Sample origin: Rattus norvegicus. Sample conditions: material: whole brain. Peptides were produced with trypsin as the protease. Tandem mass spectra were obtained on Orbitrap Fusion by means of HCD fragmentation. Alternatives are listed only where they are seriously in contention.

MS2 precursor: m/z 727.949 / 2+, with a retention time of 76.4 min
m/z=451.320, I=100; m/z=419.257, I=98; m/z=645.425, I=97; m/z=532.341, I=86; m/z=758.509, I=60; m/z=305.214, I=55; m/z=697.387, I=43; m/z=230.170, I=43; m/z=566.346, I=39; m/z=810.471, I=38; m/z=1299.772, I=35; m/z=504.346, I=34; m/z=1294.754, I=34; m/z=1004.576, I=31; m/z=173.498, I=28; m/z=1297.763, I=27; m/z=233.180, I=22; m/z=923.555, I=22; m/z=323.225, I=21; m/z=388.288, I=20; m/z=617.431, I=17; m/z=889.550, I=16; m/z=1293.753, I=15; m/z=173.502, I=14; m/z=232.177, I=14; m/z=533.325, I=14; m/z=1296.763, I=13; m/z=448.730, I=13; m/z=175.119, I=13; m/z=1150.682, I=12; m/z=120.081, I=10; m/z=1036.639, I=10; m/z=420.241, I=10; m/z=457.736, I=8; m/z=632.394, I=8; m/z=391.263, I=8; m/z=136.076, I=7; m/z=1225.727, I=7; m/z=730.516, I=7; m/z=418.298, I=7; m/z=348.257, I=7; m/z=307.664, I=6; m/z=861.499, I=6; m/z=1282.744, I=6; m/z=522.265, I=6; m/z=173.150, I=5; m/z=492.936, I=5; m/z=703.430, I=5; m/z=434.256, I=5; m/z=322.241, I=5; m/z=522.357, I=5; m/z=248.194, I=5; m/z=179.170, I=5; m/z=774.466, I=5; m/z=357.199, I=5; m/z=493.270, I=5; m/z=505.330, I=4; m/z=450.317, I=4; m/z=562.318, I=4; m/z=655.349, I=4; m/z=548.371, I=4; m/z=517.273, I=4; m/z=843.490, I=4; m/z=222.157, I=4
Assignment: [TMTpro]-NLLLMDK[TMTpro]
Assignment confidence: 99%
Mods: a TMTpro tag on the N-terminus and a TMTpro tag on K7
Molecular formula: C53[13C]14H117N11[15N]4O17S
Monoisotopic mass: 1453.8824 Da
Bond coverage: 6 of 6
Precursor neutral mass: 1453.883 Da
Order taken from the database: none
Ion assignments:
whole tag 305.214
a_1 391.263
b_1 419.257
y_1 451.320
a_2 504.346
b_2 532.341
y_2 566.346
a_3 617.431
b_3 645.425
y_3 697.387
a_4 730.516
b_4 758.509
y_4 810.471
b_5 889.550
y_5 923.555
b_6 1004.576
y_6 1036.639